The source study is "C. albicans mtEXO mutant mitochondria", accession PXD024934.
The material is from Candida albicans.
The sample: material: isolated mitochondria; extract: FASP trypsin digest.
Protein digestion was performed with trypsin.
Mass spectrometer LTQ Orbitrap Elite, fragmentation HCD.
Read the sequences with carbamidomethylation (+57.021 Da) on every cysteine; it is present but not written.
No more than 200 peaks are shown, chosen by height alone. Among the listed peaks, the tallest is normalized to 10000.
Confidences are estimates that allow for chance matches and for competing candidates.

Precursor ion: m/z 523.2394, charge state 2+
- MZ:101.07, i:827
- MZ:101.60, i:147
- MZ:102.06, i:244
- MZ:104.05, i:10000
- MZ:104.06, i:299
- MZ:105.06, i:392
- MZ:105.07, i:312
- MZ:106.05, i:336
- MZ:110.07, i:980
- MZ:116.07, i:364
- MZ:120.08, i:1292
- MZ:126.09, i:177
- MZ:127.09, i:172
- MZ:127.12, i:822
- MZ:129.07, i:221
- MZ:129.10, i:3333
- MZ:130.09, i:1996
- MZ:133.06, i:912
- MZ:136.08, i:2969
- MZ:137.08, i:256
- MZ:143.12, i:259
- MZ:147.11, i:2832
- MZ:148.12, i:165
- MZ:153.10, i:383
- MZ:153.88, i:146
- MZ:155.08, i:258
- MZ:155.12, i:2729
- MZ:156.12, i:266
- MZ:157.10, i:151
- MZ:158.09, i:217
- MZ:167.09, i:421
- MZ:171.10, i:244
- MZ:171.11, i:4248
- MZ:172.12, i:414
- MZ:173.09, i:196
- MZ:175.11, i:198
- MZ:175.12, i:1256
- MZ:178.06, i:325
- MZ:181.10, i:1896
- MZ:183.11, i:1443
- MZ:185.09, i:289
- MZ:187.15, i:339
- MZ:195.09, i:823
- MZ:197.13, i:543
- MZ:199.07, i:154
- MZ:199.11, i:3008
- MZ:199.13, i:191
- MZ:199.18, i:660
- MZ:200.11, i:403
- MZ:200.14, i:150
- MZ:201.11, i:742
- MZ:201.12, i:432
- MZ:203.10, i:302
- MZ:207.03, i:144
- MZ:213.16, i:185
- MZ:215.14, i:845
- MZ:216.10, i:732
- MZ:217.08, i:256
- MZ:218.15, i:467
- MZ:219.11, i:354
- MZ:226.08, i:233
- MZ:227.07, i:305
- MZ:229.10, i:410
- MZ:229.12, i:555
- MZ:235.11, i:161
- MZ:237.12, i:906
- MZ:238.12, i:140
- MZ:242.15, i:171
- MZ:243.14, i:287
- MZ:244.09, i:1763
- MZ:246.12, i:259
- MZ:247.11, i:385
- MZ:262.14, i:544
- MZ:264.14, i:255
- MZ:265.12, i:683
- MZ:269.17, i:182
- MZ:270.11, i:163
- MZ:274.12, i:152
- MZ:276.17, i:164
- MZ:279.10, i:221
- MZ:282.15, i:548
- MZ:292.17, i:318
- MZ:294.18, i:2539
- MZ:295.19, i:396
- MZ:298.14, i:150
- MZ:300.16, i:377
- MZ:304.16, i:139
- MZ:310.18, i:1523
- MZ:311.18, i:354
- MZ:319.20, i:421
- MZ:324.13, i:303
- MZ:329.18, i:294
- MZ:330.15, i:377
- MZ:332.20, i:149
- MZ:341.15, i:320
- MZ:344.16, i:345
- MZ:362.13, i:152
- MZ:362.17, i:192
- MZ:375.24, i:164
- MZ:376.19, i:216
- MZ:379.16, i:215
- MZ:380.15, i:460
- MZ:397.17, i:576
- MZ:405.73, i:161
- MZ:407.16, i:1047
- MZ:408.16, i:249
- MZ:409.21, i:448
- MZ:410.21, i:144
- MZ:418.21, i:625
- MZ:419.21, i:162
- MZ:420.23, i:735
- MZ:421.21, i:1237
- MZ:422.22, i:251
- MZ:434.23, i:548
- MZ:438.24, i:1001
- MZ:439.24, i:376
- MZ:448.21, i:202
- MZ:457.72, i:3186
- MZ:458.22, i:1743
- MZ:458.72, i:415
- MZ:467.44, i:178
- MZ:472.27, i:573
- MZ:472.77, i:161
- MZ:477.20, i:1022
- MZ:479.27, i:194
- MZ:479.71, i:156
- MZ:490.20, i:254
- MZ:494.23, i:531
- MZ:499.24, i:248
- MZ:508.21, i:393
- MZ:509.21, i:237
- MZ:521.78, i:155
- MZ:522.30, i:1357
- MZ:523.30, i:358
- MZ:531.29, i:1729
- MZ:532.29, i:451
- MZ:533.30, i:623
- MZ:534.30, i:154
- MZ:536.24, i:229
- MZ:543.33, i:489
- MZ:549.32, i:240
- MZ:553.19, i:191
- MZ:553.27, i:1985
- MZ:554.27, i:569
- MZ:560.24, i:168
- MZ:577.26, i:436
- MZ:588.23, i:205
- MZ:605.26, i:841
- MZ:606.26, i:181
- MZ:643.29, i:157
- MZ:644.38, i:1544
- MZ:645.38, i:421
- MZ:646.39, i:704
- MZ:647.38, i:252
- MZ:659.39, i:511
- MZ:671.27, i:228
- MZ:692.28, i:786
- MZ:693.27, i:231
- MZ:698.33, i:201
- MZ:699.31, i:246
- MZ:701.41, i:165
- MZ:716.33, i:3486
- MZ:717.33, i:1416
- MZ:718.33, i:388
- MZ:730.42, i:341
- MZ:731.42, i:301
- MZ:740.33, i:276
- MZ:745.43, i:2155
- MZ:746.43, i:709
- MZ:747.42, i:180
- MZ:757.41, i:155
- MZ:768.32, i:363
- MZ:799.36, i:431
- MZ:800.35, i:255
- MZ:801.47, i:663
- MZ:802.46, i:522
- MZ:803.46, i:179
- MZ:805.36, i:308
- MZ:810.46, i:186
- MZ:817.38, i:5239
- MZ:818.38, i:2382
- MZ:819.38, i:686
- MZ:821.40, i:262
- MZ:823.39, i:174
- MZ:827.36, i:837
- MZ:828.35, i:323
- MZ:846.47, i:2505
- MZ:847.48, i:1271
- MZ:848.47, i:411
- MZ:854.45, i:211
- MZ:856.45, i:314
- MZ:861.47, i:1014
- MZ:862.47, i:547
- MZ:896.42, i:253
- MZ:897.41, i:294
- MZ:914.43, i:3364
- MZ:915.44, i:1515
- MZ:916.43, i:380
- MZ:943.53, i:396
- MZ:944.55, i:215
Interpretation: MPTYDQYK
Reliability: 99%
Runners-up: none
Formula: C47H68N10O15S | Theoretical neutral mass: 1044.4586 Da | Explained intensity: 45% | Bond coverage: 7 of 7 | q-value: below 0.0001 | From protein: Uncharacterized protein (CAALFM_C703030WA, G1UAZ9) | Location: 56-63 | Species: Candida albicans | Observed mass: 1044.464 Da | Order taken from the database: none
Peak assignments:
147.11 → y1
310.18 → y2
438.24 → y3
553.27 → y4
716.33 → y5
817.38 → y6
914.43 → y7
457.72 → y7(2+)
229.10 → b2
330.15 → b3
129.10 → y1-18
130.09 → y1-17
292.17 → y2-18
420.23 → y3-18
421.21 → y3-17
536.24 → y4-17
799.36 → y6-18
800.35 → y6-17
896.42 → y7-18
201.11 → a2
344.16 → internal PTY-18
362.13 → internal TYD-18
362.17 → internal PTY
380.15 → internal TYD
407.16 → internal YDQ
477.20 → internal PTYD
508.21 → internal TYDQ
605.26 → internal PTYDQ
768.32 → internal PTYDQY
101.07 → immonium Q
104.05 → immonium M
136.08 → immonium Y
105.06 → immonium M isotope
137.08 → immonium Y isotope
148.12 → y1 isotope
311.18 → y2 isotope
408.16 → internal YDQ isotope
422.22 → y3-17 isotope
439.24 → y3 isotope
458.22 → y7(2+) isotope
458.72 → y7(2+) 2nd isotope
509.21 → internal TYDQ isotope
554.27 → y4 isotope
606.26 → internal PTYDQ isotope
717.33 → y5 isotope
718.33 → y5 2nd isotope
818.38 → y6 isotope
819.38 → y6 2nd isotope
915.44 → y7 isotope
916.43 → y7 2nd isotope
Another precursor seems to contribute: TPTTLINER/2 at m/z 522.79, with y1 175.12, b2 199.11, b3 300.16, y2 304.16, y3 418.21, y4 531.29, y5 644.38, y6 745.43, y7 846.47, y8 943.53